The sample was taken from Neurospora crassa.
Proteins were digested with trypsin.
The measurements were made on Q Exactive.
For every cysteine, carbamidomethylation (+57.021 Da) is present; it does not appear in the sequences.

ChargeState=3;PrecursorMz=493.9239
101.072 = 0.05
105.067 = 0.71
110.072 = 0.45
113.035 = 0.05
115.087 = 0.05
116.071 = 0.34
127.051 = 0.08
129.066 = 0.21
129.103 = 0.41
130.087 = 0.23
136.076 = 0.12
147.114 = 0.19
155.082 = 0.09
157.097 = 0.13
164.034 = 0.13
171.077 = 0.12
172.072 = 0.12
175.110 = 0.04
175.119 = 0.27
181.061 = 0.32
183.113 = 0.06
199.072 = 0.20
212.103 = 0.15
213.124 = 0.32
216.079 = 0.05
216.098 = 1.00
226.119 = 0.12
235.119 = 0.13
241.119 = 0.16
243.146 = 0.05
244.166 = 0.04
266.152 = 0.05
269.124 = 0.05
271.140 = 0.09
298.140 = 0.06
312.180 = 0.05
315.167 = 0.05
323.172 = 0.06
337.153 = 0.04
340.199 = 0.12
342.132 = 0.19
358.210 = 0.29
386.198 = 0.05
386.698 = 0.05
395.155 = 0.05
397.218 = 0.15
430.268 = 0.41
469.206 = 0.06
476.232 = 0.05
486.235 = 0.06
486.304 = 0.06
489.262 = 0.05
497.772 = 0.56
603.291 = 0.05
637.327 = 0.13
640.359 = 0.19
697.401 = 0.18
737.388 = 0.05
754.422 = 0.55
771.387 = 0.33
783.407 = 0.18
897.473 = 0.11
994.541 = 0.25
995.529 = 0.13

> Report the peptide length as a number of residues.
Residues: 14.

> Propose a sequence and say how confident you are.
SQVGNPE(me)GPNKPNK
Confidence: good, 90%

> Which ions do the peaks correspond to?
216.10 b2; 497.77 y9++; 754.42 y7; 129.10 y1-H2O; 358.21 y3; 994.54 y9; 130.09 y1-NH3; 199.07 b2-NH3; 147.11 y1; 697.40 y6; 397.22 internal GPNK; 340.20 y3-H2O; 897.47 y8; 271.14 internal VGN; 469.21 b5-NH3; 298.14 b3-NH3; 486.24 b5; 486.30 y4; 737.39 y7-NH3; 489.26 y9-NH3++; 269.12 internal GNP; 243.15 y2-H2O; 101.07 imm(Q); 315.17 b3